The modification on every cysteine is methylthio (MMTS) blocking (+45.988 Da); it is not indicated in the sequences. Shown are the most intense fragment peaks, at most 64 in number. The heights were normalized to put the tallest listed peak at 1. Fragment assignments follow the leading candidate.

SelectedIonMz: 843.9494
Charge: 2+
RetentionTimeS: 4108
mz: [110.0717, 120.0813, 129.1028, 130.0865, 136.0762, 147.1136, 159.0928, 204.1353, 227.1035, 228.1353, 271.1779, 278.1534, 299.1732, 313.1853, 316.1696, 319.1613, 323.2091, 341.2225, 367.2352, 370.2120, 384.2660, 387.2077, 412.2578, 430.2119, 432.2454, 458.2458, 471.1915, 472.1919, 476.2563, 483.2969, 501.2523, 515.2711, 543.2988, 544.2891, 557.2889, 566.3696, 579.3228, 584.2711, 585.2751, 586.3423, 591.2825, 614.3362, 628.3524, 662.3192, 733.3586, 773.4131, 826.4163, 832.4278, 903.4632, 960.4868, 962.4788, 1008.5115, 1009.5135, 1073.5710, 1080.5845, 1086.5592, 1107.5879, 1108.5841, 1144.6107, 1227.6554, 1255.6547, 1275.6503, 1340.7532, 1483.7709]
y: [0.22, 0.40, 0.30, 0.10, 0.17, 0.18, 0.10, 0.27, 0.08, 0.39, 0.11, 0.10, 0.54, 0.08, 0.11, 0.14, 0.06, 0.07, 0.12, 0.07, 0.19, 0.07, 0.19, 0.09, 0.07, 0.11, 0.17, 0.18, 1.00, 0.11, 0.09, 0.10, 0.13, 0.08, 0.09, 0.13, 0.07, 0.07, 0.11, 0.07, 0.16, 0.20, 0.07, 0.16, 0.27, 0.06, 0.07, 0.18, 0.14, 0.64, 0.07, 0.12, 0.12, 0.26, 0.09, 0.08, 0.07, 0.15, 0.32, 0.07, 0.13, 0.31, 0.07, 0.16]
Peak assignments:
* 129.1028 = y1-H2O
* 130.0865 = y1-NH3
* 147.1136 = y1
* 228.1353 = b3
* 271.1779 = a4
* 278.1534 = y2
* 299.1732 = b4
* 316.1696 = int. AIM
* 341.2225 = int. GVAI
* 387.2077 = int. AIMA
* 412.2578 = b5
* 458.2458 = y4-H2O
* 476.2563 = y4
* 543.2988 = b6
* 586.3423 = a7
* 591.2825 = y5
* 614.3362 = b7
* 662.3192 = y6
* 733.3586 = y7
* 832.4278 = y8
* 903.4632 = y9
* 960.4868 = y10
* 1073.5710 = y11
* 1144.6107 = y12
* 1275.6503 = y13
Top hit: AGVAIMALGAVAADPTMK (99%)
Modifications: none; Formula: C73H127N19O22S2; Calculated mass: 1685.8844 Da; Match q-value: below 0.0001; From protein: Glycerol-3-phosphate O-acyltransferase 2 (GPT2, P36148); Residues: 274-291; Organism: Saccharomyces cerevisiae; Order not shown by the fragments: A1-V3, P15-T16

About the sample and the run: Sample from Saccharomyces cerevisiae. Sample details: material: mitochondria; method: Orbitrap Exploris 480, DDA positive mode. Proteolysis was carried out with trypsin.